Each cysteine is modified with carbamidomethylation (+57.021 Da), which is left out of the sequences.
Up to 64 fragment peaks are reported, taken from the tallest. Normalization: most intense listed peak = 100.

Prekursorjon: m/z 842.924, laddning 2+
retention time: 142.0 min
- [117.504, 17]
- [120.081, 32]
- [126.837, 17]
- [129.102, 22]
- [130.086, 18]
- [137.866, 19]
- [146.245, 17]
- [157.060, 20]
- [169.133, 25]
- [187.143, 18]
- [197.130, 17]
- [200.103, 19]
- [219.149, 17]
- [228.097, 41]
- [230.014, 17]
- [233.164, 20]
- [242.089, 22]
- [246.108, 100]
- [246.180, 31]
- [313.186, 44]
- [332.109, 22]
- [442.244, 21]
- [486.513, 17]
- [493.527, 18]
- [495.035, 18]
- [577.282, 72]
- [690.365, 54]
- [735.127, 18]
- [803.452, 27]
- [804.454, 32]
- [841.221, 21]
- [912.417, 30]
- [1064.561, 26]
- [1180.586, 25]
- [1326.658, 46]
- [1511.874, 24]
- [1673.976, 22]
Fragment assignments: 246.180 y2; 577.282 y5; 690.365 y6; 803.452 y7; 1064.561 y9; 1326.658 y11; 246.108 b3; 129.102 y1-H2O; 130.086 y1-NH3; 228.097 b3-H2O; 332.109 int TDD; 120.081 imm(F)
Candidate sequences:
* SGTIFDNFLITDDVK, firm, 99%
Formula: C76H117N17O26
Monoisotopic mass: 1683.8356 Da
Backbone bonds with an ion: 7 of 14
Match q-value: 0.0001
Measured neutral mass: 1683.833 Da

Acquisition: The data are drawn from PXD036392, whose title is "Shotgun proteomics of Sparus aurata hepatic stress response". The biological source of the sample is Sparus aurata. Recorded for this sample: material: liver; trial: net handling; time: 45 days. The digest was prepared with trypsin. These spectra were measured on Q Exactive.